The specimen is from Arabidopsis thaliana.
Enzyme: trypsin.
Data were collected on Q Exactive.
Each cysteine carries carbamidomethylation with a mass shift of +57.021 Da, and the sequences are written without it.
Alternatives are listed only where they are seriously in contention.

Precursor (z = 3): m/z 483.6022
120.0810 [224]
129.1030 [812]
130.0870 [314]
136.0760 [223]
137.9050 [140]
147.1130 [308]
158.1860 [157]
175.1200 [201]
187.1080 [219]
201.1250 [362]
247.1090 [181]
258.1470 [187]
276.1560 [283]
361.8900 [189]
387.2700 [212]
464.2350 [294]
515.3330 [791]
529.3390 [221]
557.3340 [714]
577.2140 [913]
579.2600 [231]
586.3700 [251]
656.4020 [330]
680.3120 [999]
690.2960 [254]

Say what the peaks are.
147.1130: y1 | 276.1560: y2 | 464.2350: y4 | 579.2600: y5 | 680.3120: y6 | 557.3340: b5 | 656.4020: b6 | 129.1030: y1-H2O | 130.0870: y1-NH3 | 258.1470: y2-H2O | 529.3390: a5 | 201.1250: int TV

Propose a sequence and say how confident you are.
KTVEVVLTDTSEK
Chance of being right: 99%
Close rivals: none close

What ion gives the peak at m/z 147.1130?
That's y1 at m/z 147.1130, in other words the last residue (K), charge 1+.

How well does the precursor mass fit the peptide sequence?
Calculation gives m/z 483.5996, hence an error of +5.4 ppm.

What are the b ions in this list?
b5 and b6.